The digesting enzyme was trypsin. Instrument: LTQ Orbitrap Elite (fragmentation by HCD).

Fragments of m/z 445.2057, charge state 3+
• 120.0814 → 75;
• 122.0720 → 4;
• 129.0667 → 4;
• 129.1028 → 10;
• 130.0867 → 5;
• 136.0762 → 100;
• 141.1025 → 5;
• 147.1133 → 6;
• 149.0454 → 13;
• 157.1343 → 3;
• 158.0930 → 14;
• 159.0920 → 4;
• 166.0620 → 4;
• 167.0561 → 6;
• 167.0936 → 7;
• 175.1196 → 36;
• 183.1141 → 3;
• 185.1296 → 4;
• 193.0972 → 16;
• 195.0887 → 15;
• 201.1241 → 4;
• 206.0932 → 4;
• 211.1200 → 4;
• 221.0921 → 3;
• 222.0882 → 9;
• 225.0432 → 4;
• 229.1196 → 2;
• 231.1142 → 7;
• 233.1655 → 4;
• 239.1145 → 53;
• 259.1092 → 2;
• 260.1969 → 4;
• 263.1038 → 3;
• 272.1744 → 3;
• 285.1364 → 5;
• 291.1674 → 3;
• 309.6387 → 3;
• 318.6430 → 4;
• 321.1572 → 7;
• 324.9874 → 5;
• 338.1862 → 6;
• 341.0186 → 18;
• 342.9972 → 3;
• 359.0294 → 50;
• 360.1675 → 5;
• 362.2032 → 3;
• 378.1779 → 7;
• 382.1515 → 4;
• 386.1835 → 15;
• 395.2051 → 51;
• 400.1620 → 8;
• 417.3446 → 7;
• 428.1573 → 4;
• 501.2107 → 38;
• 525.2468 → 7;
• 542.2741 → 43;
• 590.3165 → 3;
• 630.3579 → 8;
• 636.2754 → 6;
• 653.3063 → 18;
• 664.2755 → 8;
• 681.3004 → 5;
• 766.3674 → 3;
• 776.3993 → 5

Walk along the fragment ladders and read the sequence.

The 3+ precursor ion, m/z 445.2057, has neutral mass 1332.595 Da.

Here is the y series, read from the C-terminus and starting from water plus a proton (19.018):
y1 175.1196: +156.1018 = R
y2 338.1862: +163.0666 = Y
y3 395.2051: +57.0189 = G
y4 542.2741: +147.0690 = F
From the last y ion up to MH+: 791.33 = a gap, left open

b series, N-terminal residue first, counted from a proton (1.007):
b2 239.1145: +238.1072 = a gap that may be H + T (this step gives no order)
b3 386.1835: +147.0690 = F
b4 501.2107: +115.0272 = D
b5 664.2755: +163.0648 = Y

Across the two ladders, b 664.2755 to the complement of y 542.2741: 128.06 = Q

These singly charged ions give only part of the sequence: [gap 238.1072]FDYQFGYR.

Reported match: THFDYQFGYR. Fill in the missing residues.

The gap of 238.1072 is TH, calculated 238.107.
Its calculated mass is 1332.589 Da, and the precursor gives 1332.595.

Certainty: 99%
Marked peaks: 120.08: immonium F, 136.08: immonium Y, 158.09: y1-NH3, 175.12: y1, 193.10: int GY-CO, 211.12: a2, 221.09: int GY, 239.11: b2, 263.10: int FD, 285.14: int HF, 321.16: y2-NH3, 338.19: y2, 378.18: y3-NH3, 386.18: b3, 395.21: y3, 400.16: int HFD, 501.21: b4, 525.25: y4-NH3, 542.27: y4, 636.28: a5, 653.31: y5-NH3, 664.28: b5